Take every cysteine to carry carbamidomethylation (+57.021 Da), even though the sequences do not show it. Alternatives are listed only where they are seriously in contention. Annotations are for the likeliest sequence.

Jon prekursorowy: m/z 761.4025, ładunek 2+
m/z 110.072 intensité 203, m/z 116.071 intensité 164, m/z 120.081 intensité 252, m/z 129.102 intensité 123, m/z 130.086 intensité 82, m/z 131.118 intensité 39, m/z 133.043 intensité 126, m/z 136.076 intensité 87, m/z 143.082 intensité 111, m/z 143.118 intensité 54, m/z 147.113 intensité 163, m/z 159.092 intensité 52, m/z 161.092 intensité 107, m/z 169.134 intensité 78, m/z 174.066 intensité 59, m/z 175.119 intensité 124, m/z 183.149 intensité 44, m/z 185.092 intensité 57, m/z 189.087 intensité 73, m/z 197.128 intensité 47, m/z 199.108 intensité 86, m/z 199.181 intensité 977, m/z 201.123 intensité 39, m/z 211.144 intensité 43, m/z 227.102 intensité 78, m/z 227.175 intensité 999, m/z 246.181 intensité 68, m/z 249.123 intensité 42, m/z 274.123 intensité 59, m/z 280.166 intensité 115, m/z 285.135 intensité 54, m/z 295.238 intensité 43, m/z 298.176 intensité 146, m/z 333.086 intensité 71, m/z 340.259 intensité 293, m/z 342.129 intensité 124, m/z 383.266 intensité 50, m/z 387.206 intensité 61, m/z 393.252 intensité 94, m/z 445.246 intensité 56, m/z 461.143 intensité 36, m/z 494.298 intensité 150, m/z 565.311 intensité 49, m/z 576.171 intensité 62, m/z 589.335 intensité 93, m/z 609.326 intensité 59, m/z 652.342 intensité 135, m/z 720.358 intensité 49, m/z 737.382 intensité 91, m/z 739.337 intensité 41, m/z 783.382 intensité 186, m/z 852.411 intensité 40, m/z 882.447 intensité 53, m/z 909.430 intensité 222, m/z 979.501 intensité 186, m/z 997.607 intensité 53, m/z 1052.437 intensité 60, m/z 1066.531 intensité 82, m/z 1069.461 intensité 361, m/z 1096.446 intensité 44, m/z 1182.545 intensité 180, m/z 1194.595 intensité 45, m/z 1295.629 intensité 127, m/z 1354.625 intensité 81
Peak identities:
* 147.113 = y1 +K
* 246.181 = y2 +V
* 393.252 = y3 +F
* 494.298 = y4 +T
* 609.326 = y5 +D
* 737.382 = y6 +Q
* 852.411 = y7 +D
* 909.430 = y8 +G
* 1069.461 = y9 +C
* 1182.545 = y10 +L
* 1295.629 = y11 +L
* 227.175 = b2 +II
* 340.259 = b3 +L
* 129.102 = y1-H2O
* 130.086 = y1-NH3
* 720.358 = y6-NH3
* 1052.437 = y9-NH3
* 199.181 = a2
* 249.123 = int TF
* 274.123 = int LC
* 333.086 = int CGD
* 387.206 = int LLC
* 461.143 = int CGDQ
* 120.081 = immonium F
* 133.043 = immonium C(cam)
Ranked matches:
1. IILLCGDQDTFVK (99%)
Modified residues: only the fixed ones; Molecular formula: C68H112N16O21S; Calculated monoisotopic mass: 1520.7909 Da; Precursor mass error: -0.3 ppm; Explained intensity: 60%; Cleavages seen: 11 of 12; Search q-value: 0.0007; Source protein: TP53-binding protein 1 isoform X1 (LOC118274254, A0A9R0EP18); Position in protein: 1127-1139; Measured neutral mass: 1520.790 Da

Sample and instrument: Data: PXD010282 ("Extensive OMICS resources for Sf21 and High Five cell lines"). Organisms in this study: Spodoptera frugiperda and Trichoplusia ni. Conditions of this sample: strain: Sf21; material: cells; extract: tryptic peptides, high pH reversed-phase prefractionated; method: MaxQuant Andromeda peak list, HCD FTMS. The peptides come from proteins digested with trypsin. Fragment m/z values are singly charged equivalents where a charge could be assigned, and as recorded otherwise.